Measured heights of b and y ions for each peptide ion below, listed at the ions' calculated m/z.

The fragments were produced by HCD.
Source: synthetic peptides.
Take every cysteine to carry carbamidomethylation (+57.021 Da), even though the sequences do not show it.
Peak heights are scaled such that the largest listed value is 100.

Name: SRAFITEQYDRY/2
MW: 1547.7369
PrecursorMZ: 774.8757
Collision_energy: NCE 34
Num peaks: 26
182.081 6 y1+
244.140 30 b2+
315.178 8 b3+
338.182 100 y2+
338.692 1 b6++
403.214 2 b7++
437.190 1 y6++
453.209 7 y3+
462.246 12 b4+
467.243 2 b8++
548.775 1 b9++
575.330 21 b5+
616.273 7 y4+
676.378 11 b6+
684.339 21 b11++
731.360 3 y11++
744.331 22 y5+
805.420 29 b7+
873.374 11 y6+
933.479 19 b8+
974.421 34 y7+
1087.505 17 y8+
1096.542 6 b9+
1211.569 38 b10+
1234.574 16 y9+
1305.611 24 y10+

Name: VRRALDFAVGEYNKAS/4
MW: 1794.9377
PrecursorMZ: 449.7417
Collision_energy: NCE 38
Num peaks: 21
106.050 5 y1+
177.087 1 y2+
206.643 1 b3++
242.161 1 b4++
256.177 1 b2+
291.648 1 y5++
298.703 1 b5++
305.182 6 y3+
356.217 100 b6++
419.225 5 y4+
429.751 31 b7++
465.269 38 b8++
514.804 4 b9++
543.314 8 b10++
582.288 4 y5+
596.399 1 b5+
607.836 4 b11++
746.389 1 b13++
768.352 1 y7+
858.494 1 b7+
929.532 1 b8+

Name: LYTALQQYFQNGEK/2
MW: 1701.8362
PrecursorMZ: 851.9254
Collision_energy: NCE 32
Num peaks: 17
147.113 15 y1+
277.155 80 b2+
333.177 24 y3+
378.202 46 b3+
447.220 51 y4+
449.239 32 b4+
562.324 7 b5+
571.267 4 y9++
575.278 41 y5+
690.382 9 b6+
722.347 81 y6+
885.410 100 y7+
1013.469 79 y8+
1141.527 87 y9+
1254.611 64 y10+
1325.648 42 y11+
1426.696 40 y12+